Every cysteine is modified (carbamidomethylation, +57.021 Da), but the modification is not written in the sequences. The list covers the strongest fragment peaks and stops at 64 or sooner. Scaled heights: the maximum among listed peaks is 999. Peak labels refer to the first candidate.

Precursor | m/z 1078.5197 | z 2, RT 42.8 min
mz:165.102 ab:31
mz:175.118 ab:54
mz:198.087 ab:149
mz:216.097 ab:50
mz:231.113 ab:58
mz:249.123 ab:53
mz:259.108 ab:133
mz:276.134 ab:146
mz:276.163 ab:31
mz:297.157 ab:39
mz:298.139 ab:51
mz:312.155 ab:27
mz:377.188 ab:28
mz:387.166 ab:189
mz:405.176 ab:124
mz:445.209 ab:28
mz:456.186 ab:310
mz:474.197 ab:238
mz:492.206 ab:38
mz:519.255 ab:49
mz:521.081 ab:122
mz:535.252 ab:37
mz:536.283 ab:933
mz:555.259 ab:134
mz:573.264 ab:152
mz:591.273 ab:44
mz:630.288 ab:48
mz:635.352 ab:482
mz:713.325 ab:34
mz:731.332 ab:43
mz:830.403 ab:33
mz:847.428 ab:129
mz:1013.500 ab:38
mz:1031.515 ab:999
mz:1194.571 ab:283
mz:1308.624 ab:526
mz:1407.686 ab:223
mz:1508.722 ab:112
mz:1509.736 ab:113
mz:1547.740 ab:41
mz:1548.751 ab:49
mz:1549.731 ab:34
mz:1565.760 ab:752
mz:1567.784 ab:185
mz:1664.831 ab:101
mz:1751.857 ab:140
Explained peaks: 175.118 = y1 +R, 276.163 = y2 +T, 536.283 = y4 +PY, 635.352 = y5 +V, 847.428 = y7 +PD, 1031.515 = y9 +PS, 1194.571 = y10 +Y, 1308.624 = y11 +N, 1407.686 = y12 +V, 1508.722 = y13 +T, 1565.760 = y14 +G, 1664.831 = y15 +V, 1751.857 = y16 +S, 405.176 = b3 +EFQ, 492.206 = b4 +S, 591.273 = b5 +V, 519.255 = y4-NH3, 1013.500 = y9-H2O, 1547.740 = y14-H2O, 1548.751 = y14-NH3, 259.108 = b2-H2O, 387.166 = b3-H2O, 474.197 = b4-H2O, 573.264 = b5-H2O, 630.288 = b6-H2O, 731.332 = b7-H2O, 830.403 = b8-H2O, 249.123 = a2, 377.188 = a3, 198.087 = int QS-H2O, 216.097 = int QS, 276.134 = int FQ, 312.155 = int PDV, 445.209 = int YPSP, 1509.736 = y13 iso1
Shortlist:
  EFQSVGTVNYPSPDVPYTR (confidence 99%)
Molecular formula: C97H142N24O32
Calculated mass: 2155.0222 Da
Error: +1.2 ppm
Cleavages seen: 13 of 18
Species: Caulobacter vibrioides

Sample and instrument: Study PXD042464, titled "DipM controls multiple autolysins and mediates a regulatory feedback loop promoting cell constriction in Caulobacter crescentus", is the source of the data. This sample is of Caulobacter vibrioides origin. Experimental condition: strain: NA1000 derivative; material: cells; extract: anti-FLAG co-immunoprecipitation after formaldehyde crosslinking. Digestion: trypsin. Instrument = Q Exactive Plus; fragmentation = HCD.